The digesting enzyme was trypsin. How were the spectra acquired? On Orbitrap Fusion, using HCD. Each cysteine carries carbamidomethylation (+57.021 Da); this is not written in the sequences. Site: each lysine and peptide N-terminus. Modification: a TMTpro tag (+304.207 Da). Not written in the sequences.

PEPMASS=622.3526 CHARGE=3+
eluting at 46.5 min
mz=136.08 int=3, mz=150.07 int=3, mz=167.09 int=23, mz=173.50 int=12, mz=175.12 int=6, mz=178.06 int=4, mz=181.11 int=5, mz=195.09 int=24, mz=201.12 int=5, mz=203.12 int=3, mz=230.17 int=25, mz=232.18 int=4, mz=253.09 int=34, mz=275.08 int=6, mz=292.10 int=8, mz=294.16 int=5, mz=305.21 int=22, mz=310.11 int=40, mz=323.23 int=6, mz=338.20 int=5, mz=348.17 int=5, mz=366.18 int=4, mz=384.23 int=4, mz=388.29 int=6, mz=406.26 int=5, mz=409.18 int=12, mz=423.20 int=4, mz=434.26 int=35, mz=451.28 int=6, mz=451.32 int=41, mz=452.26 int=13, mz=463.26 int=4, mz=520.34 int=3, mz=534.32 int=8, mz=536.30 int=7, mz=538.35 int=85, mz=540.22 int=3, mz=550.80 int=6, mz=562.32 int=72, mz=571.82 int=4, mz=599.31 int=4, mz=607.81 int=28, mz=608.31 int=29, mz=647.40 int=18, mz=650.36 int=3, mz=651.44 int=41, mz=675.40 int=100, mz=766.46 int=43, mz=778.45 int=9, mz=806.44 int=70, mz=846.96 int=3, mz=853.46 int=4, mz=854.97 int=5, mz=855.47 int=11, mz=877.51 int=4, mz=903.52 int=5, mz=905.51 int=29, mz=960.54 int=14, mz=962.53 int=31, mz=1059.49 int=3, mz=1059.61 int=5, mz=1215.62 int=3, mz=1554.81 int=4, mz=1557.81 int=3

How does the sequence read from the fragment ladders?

A precursor at m/z 622.3526 with charge 3+ means a neutral mass of 1864.036 Da.

With water plus a proton (19.018) as the starting point, the y ladder from the C-terminus reads:
y1 451.32: +432.30 = K(+304.21)
y2 538.35: +87.03 = S
y3 651.44: +113.09 = L/I
y4 766.46: +115.02 = D
y5 903.52: +137.06 = H
y6 960.54: +57.02 = G
y7 1059.61: +99.07 = V
Gap between the last y ion and the whole peptide (MH+): 805.43 = a gap, not read here

Starting from a proton (1.007), the b series reads from the N-terminus:
b1 434.26: +433.25 = E with the terminal +304.21
b2 562.32: +128.06 = Q
b3 675.40: +113.08 = L/I
b4 806.44: +131.04 = M
b5 905.51: +99.07 = V
b6 962.53: +57.02 = G

With a calculated mass of 1864.037 Da, EQLMVGHDISK is the matched peptide. The ladders do not distinguish L from I.

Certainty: 99%
Assigned peaks:
451.32  y1
538.35  y2
651.44  y3
766.46  y4
903.52  y5
452.26  y5^2
960.54  y6
1059.61  y7
434.26  b1
562.32  b2
675.40  b3
806.44  b4
905.51  b5
962.53  b6
607.81  b8^2
520.34  y2-H2O
406.26  a1
534.32  a2
647.40  a3
778.45  a4
877.51  a5
167.09  int GH-CO
195.09  int GH
201.12  int IS
253.09  int HD
294.16  int VGH
310.11  int GHD
366.18  int HDI
409.18  int VGHD
423.20  int GHDI
305.21  tag ion
608.31  b8^2 iso1